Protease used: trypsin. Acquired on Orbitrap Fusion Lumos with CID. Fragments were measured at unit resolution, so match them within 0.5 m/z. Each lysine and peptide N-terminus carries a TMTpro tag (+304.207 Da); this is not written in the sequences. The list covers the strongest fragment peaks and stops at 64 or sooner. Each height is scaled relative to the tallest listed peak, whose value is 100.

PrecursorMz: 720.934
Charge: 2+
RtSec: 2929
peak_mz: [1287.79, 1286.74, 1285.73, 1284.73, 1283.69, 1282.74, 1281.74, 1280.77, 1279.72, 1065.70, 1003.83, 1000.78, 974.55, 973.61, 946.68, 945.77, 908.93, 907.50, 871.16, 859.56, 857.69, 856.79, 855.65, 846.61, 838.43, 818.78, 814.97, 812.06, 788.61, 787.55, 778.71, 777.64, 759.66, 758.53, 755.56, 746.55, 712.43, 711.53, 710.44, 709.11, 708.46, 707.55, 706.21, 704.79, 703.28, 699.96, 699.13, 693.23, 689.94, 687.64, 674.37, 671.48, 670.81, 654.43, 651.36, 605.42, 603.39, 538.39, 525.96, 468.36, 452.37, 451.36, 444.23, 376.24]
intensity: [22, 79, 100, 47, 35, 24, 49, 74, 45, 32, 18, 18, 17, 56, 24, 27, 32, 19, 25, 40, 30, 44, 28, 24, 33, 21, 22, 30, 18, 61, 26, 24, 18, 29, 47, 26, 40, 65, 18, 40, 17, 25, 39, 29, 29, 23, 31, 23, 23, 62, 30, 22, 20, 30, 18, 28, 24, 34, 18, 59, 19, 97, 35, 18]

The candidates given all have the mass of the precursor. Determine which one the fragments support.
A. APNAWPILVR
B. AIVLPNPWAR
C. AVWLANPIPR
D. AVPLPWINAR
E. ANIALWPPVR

Select E (ANIALWPPVR).

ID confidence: 98%
Peak labels: y4 at 468.36, y5 at 654.43, y7 at 838.43, y9 at 1065.70, b1 at 376.24, b3 at 603.39, b4 at 674.37, b5 at 787.55, b6 at 973.61, b5 M+1 at 788.61, b6 M+1 at 974.55